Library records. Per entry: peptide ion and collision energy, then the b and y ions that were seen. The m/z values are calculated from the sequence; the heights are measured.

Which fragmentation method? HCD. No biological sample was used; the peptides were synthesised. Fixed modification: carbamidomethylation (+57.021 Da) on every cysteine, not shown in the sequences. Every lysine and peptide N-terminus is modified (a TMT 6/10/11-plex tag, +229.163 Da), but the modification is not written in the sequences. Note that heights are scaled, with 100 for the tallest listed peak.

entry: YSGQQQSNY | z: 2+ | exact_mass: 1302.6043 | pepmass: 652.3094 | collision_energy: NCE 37
182.081 -> I=7 <y1>
296.124 -> I=7 <y2>
393.234 -> I=20 <b1>
480.266 -> I=31 <b2>
537.287 -> I=53 <b3>
665.346 -> I=100 <b4>
793.404 -> I=62 <b5>
921.463 -> I=18 <b6>
1008.495 -> I=7 <b7>

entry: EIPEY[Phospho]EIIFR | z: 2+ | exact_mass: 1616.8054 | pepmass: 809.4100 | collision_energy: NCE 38
175.119 -> I=38 <y1>
322.187 -> I=23 <y2>
359.213 -> I=100 <b1>
435.271 -> I=10 <y3>
472.297 -> I=70 <b2>
548.355 -> I=15 <y4>
569.350 -> I=2 <b3>
573.765 -> I=7 <y8++>
677.398 -> I=3 <y5>
698.392 -> I=15 <b4>
920.428 -> I=9 <y6>
941.422 -> I=4 <b5>
1049.470 -> I=4 <y7>
1070.464 -> I=20 <b6>
1146.523 -> I=50 <y8>
1183.549 -> I=12 <b7>
1259.607 -> I=14 <y9>
1296.633 -> I=5 <b8>
1443.701 -> I=5 <b9>

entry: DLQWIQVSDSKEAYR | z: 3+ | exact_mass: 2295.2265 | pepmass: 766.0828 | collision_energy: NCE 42
175.119 -> I=36 <y1>
338.182 -> I=5 <y2>
345.197 -> I=74 <b1>
409.219 -> I=22 <y3>
458.281 -> I=41 <b2>
491.780 -> I=19 <y6++>
538.262 -> I=5 <y4>
549.293 -> I=1 <y7++>
586.340 -> I=100 <b3>
592.809 -> I=1 <y8++>
642.343 -> I=2 <y9++>
762.915 -> I=2 <y11++>
772.419 -> I=32 <b4>
885.503 -> I=9 <b5>
895.520 -> I=1 <y5>
982.552 -> I=11 <y6>
1013.562 -> I=5 <b6>
1097.579 -> I=1 <y7>
1112.630 -> I=2 <b7>
1184.611 -> I=6 <y8>
1283.679 -> I=3 <y9>
1411.738 -> I=2 <y10>
1524.822 -> I=1 <y11>

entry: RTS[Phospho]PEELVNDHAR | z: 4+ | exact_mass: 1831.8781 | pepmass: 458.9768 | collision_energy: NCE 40
175.119 -> I=58 <y1>
192.111 -> I=24 <y3++>
193.639 -> I=9 <b1++>
244.163 -> I=8 <b2++>
246.156 -> I=52 <y2>
249.625 -> I=9 <y4++>
306.646 -> I=6 <y5++>
327.662 -> I=13 <b3++>
356.180 -> I=3 <y6++>
383.215 -> I=100 <y3>
386.271 -> I=8 <b1>
440.710 -> I=49 <b5++>
487.319 -> I=3 <b2>
498.242 -> I=28 <y4>
505.231 -> I=90 <b6++>
561.773 -> I=14 <b7++>
612.285 -> I=50 <y5>
711.353 -> I=13 <y6>
953.480 -> I=3 <y8>
1082.522 -> I=3 <y9>

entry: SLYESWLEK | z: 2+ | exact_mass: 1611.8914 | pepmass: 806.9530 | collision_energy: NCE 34
317.202 -> I=70 <b1>
376.276 -> I=100 <y1>
430.286 -> I=61 <b2>
505.318 -> I=59 <y2>
593.350 -> I=44 <b3>
618.402 -> I=46 <y3>
722.392 -> I=74 <b4>
804.482 -> I=36 <y4>
809.424 -> I=51 <b5>
891.514 -> I=55 <y5>
995.504 -> I=24 <b6>
1020.556 -> I=25 <y6>
1108.588 -> I=18 <b7>
1183.620 -> I=26 <y7>
1237.630 -> I=18 <b8>
1296.704 -> I=11 <y8>

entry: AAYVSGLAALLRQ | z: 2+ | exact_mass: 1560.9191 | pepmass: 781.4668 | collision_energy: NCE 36
147.076 -> I=17 <y1>
301.207 -> I=100 <b1>
303.178 -> I=13 <y2>
372.244 -> I=97 <b2>
416.262 -> I=9 <y3>
529.346 -> I=8 <y4>
535.308 -> I=89 <b3>
600.383 -> I=10 <y5>
634.376 -> I=57 <b4>
671.420 -> I=14 <y6>
708.432 -> I=64 <b12++>
721.408 -> I=22 <b5>
778.430 -> I=61 <b6>
784.504 -> I=7 <y7>
841.525 -> I=24 <y8>
891.514 -> I=31 <b7>
928.557 -> I=58 <y9>
962.551 -> I=34 <b8>
1027.626 -> I=39 <y10>
1033.588 -> I=47 <b9>
1146.672 -> I=18 <b10>
1190.689 -> I=41 <y11>
1259.756 -> I=8 <b11>
1261.726 -> I=46 <y12>

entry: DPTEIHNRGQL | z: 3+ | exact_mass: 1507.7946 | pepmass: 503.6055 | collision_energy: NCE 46
132.102 -> I=4 <y1>
345.197 -> I=100 <b1>
362.696 -> I=7 <y6++>
442.250 -> I=13 <b2>
473.283 -> I=4 <y4>
543.298 -> I=22 <b3>
587.326 -> I=21 <y5>
672.340 -> I=33 <b4>
689.357 -> I=2 <b10++>
724.385 -> I=20 <y6>
785.424 -> I=4 <b5>
837.469 -> I=3 <y7>
966.512 -> I=1 <y8>

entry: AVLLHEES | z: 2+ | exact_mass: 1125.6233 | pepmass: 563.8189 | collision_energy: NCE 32
106.050 -> I=4 <y1>
301.207 -> I=4 <b1>
364.135 -> I=3 <y3>
382.255 -> I=68 <b5++>
400.276 -> I=10 <b2>
446.776 -> I=68 <b6++>
501.194 -> I=14 <y4>
511.298 -> I=45 <b7++>
513.360 -> I=36 <b3>
626.444 -> I=100 <b4>
763.503 -> I=11 <b5>